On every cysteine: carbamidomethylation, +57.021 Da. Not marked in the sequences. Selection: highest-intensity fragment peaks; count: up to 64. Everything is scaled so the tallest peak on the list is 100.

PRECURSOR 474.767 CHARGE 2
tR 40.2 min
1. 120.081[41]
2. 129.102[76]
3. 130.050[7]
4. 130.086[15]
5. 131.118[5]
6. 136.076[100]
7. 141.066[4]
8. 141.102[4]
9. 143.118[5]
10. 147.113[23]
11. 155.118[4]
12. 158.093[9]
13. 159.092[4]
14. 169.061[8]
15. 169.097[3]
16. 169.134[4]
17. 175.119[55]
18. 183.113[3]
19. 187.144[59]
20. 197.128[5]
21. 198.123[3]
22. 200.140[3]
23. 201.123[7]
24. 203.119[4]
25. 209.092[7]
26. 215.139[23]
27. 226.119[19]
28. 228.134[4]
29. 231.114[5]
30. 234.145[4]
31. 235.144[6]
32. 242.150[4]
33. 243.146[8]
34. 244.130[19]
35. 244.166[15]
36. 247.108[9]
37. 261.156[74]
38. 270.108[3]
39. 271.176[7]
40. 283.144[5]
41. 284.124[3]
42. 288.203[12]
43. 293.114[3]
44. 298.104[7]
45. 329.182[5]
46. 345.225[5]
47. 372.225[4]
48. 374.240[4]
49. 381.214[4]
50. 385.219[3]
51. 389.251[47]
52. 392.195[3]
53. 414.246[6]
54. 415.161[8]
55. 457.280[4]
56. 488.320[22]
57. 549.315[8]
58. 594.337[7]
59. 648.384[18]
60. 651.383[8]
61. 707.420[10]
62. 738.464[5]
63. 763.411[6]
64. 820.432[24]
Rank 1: KGDVFNLR
Conf.: 0.99
Modifications: none; Molecular formula: C42H69N13O12; Share of listed intensity explained: 22%; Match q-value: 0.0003; Protein match: Outer membrane protein assembly factor BamA (TDE_2601, Q73JH4); Species: Treponema denticola
Fragment annotation:
y1+ 175.119
y2+ 288.203
y4+ 549.315
y5+ 648.384
y6+ 763.411
y7+ 820.432
y1-NH3+ 158.093
y2-NH3+ 271.176
y3-NH3+ 385.219
b2-NH3+ 169.097
b3-H2O+ 283.144
b3-NH3+ 284.124
imm. F 120.081

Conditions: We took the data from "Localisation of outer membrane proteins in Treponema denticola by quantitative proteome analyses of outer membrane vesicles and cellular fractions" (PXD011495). The sample comes from Treponema denticola ATCC 35405. Conditions of this sample: strain: ATCC 35405. Digest: trypsin. Instrument: Q Exactive (fragmentation by HCD).